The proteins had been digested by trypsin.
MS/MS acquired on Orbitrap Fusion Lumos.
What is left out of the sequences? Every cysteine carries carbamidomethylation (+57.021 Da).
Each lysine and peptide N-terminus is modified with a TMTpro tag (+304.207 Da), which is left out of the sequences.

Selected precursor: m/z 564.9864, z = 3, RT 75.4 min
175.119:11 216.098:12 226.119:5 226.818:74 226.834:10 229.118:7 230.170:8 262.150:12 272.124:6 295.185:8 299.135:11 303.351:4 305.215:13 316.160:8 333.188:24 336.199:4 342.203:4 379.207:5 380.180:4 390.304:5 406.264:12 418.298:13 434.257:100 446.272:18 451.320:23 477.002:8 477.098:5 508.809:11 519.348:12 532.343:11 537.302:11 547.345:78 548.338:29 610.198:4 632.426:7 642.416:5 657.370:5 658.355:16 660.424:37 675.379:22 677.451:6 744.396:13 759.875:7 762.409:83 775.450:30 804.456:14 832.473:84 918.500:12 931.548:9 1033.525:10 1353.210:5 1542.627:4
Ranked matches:
1. ELLDGVSQTLASR | 99%
Formula: C66[13C]7H126N18[15N]2O25; Monoisotopic mass: 1691.9379 Da; Precursor mass error: -0.3 ppm; Explained intensity: 69%; Backbone bonds with an ion: 11 of 12; Observed mass: 1691.937 Da; Residues the ladder does not order: Q8-T9
Fragment assignments: 175.119 = y1 +R | 262.150 = y2 +S | 333.188 = y3 +A | 446.272 = y4 +L | 675.379 = y6 +QT | 762.409 = y7 +S | 918.500 = y9 +GV | 1033.525 = y10 +D | 434.257 = b1 +E | 547.345 = b2 +L | 660.424 = b3 +L | 775.450 = b4 +D | 832.473 = b5 +G | 931.548 = b6 +V | 316.160 = y3-NH3 | 657.370 = y6-H2O | 658.355 = y6-NH3 | 744.396 = y7-H2O | 642.416 = b3-H2O | 406.264 = a1 | 519.348 = a2 | 632.426 = a3 | 216.098 = internal SQ | 229.118 = internal LD | 272.124 = internal DGV | 342.203 = internal LLD | 305.215 = cleaved tag